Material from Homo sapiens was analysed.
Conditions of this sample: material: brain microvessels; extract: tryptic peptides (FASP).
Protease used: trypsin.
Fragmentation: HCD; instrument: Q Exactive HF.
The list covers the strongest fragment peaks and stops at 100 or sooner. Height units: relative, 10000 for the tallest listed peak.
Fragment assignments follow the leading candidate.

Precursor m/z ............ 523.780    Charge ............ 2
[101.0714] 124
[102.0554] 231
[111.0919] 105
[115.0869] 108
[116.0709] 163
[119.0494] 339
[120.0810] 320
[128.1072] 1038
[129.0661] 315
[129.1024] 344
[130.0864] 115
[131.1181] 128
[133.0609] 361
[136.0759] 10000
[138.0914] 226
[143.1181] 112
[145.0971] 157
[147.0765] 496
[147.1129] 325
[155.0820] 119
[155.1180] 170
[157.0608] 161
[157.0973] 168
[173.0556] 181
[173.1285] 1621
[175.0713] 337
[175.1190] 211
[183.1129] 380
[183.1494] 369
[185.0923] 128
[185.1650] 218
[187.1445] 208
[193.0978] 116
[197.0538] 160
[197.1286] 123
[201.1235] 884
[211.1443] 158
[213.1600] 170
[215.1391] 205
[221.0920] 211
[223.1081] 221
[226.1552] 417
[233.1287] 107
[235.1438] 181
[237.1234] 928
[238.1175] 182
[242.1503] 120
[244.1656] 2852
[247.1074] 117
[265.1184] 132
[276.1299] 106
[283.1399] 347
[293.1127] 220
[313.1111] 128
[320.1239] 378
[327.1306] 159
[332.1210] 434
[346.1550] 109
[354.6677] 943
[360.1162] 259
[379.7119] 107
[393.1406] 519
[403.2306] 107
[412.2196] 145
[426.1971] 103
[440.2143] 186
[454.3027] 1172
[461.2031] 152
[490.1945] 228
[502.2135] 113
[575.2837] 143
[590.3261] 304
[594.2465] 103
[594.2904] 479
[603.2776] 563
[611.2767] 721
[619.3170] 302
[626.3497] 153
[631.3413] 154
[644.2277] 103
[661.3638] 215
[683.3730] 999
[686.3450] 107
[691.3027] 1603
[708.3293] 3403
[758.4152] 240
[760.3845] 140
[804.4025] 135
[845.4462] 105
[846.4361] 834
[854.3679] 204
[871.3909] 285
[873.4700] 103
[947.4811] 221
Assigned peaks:
- y1, 147.11
- y2, 244.17
- y4, 454.30
- y6, 626.35
- y7, 683.37
- y8, 846.44
- y9, 947.48
- b2, 201.12
- y1-H2O, 129.10
- y1-NH3, 130.09
- y2-H2O, 226.16
- b2-H2O, 183.11
- a2, 173.13
- GD internal, 173.06
- PI-CO internal, 183.15
- YG-CO internal, 193.10
- PI internal, 211.14
- YG internal, 221.09
- TY-CO internal, 237.12
- TY-H2O internal, 247.11
- TY internal, 265.12
- GGDP internal, 327.13
- YGGD internal, 393.14
- imm Y, 136.08
Possible sequences: {"VTYGGDPIPK": 0.99}
Chemical formula: C48H75N11O15; Matched intensity: 53%; Bond coverage: 7 of 9; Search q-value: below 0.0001; Neutral mass: 1045.545 Da